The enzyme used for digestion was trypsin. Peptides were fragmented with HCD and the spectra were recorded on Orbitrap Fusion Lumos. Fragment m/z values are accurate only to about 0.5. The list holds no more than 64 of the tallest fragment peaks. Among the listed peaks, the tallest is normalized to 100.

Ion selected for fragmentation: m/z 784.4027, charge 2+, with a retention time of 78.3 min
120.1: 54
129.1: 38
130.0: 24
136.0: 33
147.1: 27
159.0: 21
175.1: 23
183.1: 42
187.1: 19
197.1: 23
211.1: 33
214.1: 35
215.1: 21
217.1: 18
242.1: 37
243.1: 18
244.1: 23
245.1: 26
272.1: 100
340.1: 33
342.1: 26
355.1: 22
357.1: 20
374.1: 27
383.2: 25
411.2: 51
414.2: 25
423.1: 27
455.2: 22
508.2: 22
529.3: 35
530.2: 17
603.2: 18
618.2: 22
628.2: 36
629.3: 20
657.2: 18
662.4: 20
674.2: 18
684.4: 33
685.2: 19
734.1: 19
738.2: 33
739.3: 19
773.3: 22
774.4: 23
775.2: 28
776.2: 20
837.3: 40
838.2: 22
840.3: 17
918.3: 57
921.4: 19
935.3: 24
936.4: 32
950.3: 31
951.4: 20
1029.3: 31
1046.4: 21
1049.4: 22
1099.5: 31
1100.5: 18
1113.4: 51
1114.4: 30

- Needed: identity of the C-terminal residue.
  That is lysine (K).

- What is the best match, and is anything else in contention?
  DEPIYIVTELM[Oxidation]TK - 0.99

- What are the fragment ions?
  y1+	147.1
y4+	508.2
y6+	738.2
y7+	837.3
y8+	950.3
y9+	1113.4
y11++	662.4
b2+	245.1
b3+	342.1
b4+	455.2
b5+	618.2
a2+	217.1
p-H2O++	775.2
Imm-Y	136.0
y6+ iso1	739.3
y7+ iso1	838.2
y8+ iso1	951.4
y9+ iso1	1114.4

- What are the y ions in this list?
  y1, y4, y6, y7, y8, y9 and y11.

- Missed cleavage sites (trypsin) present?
  None.

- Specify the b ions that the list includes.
  b2, b3, b4 and b5.

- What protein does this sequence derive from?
  Tyrosine-protein kinase (A0A913YB70), residues 308 to 320.